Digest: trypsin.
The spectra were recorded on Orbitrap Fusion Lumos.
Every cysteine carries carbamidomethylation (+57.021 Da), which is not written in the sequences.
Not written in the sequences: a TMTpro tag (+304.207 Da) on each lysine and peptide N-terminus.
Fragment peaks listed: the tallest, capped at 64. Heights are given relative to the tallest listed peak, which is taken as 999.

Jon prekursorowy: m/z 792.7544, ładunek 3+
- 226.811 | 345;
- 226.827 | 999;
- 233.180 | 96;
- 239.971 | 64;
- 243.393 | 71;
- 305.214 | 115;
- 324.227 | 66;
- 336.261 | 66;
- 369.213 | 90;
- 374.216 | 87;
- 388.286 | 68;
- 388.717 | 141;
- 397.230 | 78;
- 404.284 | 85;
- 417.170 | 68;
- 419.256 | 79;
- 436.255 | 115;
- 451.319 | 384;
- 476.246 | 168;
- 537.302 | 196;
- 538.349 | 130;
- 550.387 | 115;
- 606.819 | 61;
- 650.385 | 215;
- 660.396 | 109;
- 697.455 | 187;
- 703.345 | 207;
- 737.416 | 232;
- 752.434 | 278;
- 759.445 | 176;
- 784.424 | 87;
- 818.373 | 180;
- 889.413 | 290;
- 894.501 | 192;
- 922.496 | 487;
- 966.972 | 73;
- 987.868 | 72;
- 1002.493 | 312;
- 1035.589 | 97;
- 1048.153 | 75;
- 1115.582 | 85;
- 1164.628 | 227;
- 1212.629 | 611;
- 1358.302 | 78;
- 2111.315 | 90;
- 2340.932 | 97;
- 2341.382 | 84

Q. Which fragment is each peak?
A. 374.216: y4, 703.345: y7, 818.373: y8, 889.413: y9, 1002.493: y10, 1115.582: y11, 1212.629: y12, 606.819: y12^2+, 436.255: b1, 537.302: b2, 650.385: b3, 737.416: b4, 922.496: b6, 1035.589: b7, 1164.628: b8, 894.501: a6, 324.227: int PIL, 305.214: cleaved tag

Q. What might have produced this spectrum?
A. MTLSGQLEPILADNNTAAGR
Match confidence: confident, 99%

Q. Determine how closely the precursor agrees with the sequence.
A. The expected m/z is 792.7553, making the error -1.1 ppm.

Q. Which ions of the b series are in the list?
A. b1, b2, b3, b4, b6, b7 and b8.